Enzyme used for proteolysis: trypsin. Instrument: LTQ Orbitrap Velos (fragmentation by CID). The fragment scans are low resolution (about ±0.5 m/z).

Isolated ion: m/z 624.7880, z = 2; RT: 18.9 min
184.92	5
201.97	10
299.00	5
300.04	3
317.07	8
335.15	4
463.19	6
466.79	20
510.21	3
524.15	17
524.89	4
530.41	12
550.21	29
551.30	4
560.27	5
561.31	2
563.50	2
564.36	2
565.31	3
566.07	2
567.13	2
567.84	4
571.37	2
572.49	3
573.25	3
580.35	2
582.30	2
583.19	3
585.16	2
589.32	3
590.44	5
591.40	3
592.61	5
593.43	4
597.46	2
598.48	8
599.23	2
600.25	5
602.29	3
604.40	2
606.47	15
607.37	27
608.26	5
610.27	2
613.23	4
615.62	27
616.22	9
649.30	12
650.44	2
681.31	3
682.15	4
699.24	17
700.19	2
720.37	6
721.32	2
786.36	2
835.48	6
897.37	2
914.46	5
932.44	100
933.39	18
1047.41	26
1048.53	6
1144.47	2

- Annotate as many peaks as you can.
  335.15 = y3, 463.19 = y5, 550.21 = y6, 649.30 = y7, 720.37 = y8, 835.48 = y9, 932.44 = y10, 466.79 = y10++, 1047.41 = y11, 524.15 = y11++, 567.84 = y12++, 201.97 = b2, 317.07 = b3, 600.25 = b6, 699.24 = b7, 786.36 = b8, 184.92 = b2-NH3, 299.00 = b3-H2O, 583.19 = b6-NH3, 681.31 = b7-H2O, 682.15 = b7-NH3, 897.37 = b10-NH3, 615.62 = p-H2O++, 551.30 = y6 M+1, 650.44 = y7 M+1, 700.19 = b7 M+1, 721.32 = y8 M+1, 933.39 = y10 M+1, 1048.53 = y11 M+1

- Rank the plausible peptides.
  NSDPDAVSGASTK
Confidence in the match: confident